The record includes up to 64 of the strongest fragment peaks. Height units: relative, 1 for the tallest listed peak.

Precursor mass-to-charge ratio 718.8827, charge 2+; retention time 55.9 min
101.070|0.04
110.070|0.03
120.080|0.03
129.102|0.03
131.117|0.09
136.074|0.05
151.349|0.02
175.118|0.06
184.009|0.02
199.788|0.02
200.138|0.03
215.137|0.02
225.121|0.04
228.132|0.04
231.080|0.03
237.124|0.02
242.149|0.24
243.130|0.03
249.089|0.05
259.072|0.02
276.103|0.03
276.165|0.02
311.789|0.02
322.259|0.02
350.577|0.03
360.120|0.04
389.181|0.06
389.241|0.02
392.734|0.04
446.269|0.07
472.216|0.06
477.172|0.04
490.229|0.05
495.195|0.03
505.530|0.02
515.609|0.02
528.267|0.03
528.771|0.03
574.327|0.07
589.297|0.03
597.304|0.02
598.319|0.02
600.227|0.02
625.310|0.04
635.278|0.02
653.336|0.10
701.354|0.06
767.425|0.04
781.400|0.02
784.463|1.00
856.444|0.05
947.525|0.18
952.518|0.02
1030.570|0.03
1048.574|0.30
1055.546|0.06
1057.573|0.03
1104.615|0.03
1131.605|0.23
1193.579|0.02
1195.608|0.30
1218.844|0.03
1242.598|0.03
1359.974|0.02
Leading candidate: IQM(+15.99)TYPLQGLTR - almost certain
Mods: oxidation on M3; Molecular formula: C63H105N17O19S; Error: +1.1 ppm; Share of listed intensity explained: 72%; Bonds covered: 8 of 11; Source protein: Cell adhesion molecule 1 (CADM1, Q9BY67); Position in protein: 247-258; Species: Homo sapiens; Observed mass: 1435.751 Da
Assignments: immonium Q (101.070), immonium Y (136.074), y1+ (175.118), int LT (215.137), b2-NH3+ (225.121), int M(+15.99)T-H2O (231.080), b2+ (242.149), int M(+15.99)T (249.089), y2+ (276.165), b3+ (389.181), y7++ (392.734), y4+ (446.269), b4-H2O+ (472.216), b4+ (490.229), y5+ (574.327), y10-H2O++ (589.297), b5-H2O+ (635.278), y11-H2O++ (653.336), y7+ (784.463), y8+ (947.525), y9-H2O+ (1030.570), y9+ (1048.574), y10-CH4SO+ (1131.605), y10+ (1195.608)

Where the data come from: The specimen is from Homo sapiens. Ions fragmented via HCD.